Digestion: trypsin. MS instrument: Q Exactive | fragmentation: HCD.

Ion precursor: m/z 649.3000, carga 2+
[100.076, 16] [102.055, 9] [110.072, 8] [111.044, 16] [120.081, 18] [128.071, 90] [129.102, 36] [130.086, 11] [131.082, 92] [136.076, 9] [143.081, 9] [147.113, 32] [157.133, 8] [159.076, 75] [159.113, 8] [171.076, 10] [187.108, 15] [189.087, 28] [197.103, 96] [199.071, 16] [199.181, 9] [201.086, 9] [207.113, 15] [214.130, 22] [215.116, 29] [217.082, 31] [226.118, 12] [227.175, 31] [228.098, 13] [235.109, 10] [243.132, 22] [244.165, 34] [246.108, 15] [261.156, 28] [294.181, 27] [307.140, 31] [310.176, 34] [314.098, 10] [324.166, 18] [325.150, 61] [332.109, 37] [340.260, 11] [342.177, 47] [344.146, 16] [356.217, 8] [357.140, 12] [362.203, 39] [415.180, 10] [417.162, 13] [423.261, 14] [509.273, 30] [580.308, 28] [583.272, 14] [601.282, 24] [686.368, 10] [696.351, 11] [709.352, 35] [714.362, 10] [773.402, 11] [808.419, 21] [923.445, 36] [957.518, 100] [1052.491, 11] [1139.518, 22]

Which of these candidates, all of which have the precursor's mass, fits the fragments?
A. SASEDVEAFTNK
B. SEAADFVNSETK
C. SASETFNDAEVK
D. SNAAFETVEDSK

A
The b and y ions that match come to 12 for A, 2 for B, 6 for C and 1 for D.

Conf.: confident, 99%
Fragment assignments: a(2)+ 131.082, b(2)+ 159.076, y(3)+ 362.203, internal SED 332.109, y(1)-H2O+ 129.102, y(8)+ 923.445, y(6)+ 709.352, y(1)+ 147.113, y(4)+ 509.273, y(5)+ 580.308, y(2)+ 261.156, y(10)+ 1139.518, y(7)+ 808.419, immonium F 120.081, internal EDV 344.146, b(3)+ 246.108, b(3)-H2O+ 228.098, b(4)-H2O+ 357.140, y(9)+ 1052.491, y(1)-NH3+ 130.086, internal DVEA 415.180, internal SED-H2O 314.098, immonium E 102.055